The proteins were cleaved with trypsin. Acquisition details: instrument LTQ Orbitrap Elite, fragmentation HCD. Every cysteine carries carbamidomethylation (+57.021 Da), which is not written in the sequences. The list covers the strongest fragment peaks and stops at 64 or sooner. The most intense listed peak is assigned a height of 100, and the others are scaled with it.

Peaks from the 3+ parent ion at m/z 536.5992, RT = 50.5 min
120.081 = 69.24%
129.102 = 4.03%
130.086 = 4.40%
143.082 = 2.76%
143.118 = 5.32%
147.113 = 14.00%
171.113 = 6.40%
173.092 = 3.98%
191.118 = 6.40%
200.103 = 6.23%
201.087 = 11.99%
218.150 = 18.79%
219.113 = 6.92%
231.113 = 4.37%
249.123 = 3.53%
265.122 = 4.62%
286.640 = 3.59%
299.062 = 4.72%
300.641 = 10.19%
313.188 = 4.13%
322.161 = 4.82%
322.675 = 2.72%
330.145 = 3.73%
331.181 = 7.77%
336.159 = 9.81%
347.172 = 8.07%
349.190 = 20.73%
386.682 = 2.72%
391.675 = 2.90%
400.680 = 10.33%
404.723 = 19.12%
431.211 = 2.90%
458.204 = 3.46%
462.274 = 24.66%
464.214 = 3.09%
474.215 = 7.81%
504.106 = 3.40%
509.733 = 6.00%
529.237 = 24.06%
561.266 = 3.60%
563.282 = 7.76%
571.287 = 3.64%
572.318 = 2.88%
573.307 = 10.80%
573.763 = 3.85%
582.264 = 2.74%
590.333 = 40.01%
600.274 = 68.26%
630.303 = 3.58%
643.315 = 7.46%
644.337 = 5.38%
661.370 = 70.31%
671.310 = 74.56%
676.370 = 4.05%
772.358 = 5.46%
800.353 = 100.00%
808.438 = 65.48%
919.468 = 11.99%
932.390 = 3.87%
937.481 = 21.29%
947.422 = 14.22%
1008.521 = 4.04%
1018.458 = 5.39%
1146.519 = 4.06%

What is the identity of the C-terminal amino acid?
Lysine, K.

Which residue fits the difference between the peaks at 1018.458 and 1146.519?
gap=128.061; residue=glutamine (Q); residue mass=128.059

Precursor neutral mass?
Subtract 1.00728 from the m/z and multiply the result by 3: 1606.776 Da.

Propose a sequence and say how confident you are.
NREEAAEFAQLMAK (0.99)

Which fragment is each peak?
imm(F) (120.081), y1-H2O (129.102), y1-NH3 (130.086), int AA (143.082), y1 (147.113), int EA-CO (173.092), int FA-CO (191.118), int AQ (200.103), int EA (201.087), y2 (218.150), int FA (219.113), b4++ (265.122), b5++ (300.641), int AQL (313.188), y6-NH3++ (322.675), y3-H2O (331.181), b6++ (336.159), int FAQ (347.172), y3 (349.190), b7-H2O++ (391.675), b7++ (400.680), y7++ (404.723), y4 (462.274), b8++ (474.215), b9++ (509.733), b4 (529.237), y5-NH3 (573.307), b10++ (573.763), b5-H2O (582.264), y5 (590.333), b5 (600.274), b11++ (630.303), a6 (643.315), y6-NH3 (644.337), y6 (661.370), b6 (671.310), a7 (772.358), b7 (800.353), y7 (808.438), y8-H2O (919.468), y8 (937.481), b8 (947.422), y9 (1008.521), b9 (1018.458), b10 (1146.519)

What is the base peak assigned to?
m/z 800.353 is assigned as b7, that is, the first 7 residues (NREEAAE), charge 1+.